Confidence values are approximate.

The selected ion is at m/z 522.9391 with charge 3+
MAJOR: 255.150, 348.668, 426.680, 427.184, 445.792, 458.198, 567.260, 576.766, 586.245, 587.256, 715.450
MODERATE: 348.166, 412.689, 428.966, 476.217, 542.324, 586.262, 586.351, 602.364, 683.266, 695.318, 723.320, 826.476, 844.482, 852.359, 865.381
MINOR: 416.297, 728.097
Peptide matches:
1. ARDDQHELGELKR	0.99
Modified residues: none
Molecular formula: C64H107N23O23
Error: +2.8 ppm
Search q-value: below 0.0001
Taxon: Flavobacterium johnsoniae
Measured neutral mass: 1565.795 Da
Residues whose order the peaks leave open: A1-D4, G9-E10, L11-R13
Interpreted peaks: y6 (715.45), b4 (458.20), b7^2 (426.68), b10-H2O^2 (567.26), y7-H2O (826.48), b5 (586.26), b7 (852.36), y7 (844.48), a6 (695.32), y5 (602.36), b6 (723.32), y3 (416.30)

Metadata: Organism(s): Flavobacterium johnsoniae. Sample details: medium: CYE medium. Digestion enzyme: trypsin. Tandem mass spectra were obtained on timsTOF Pro.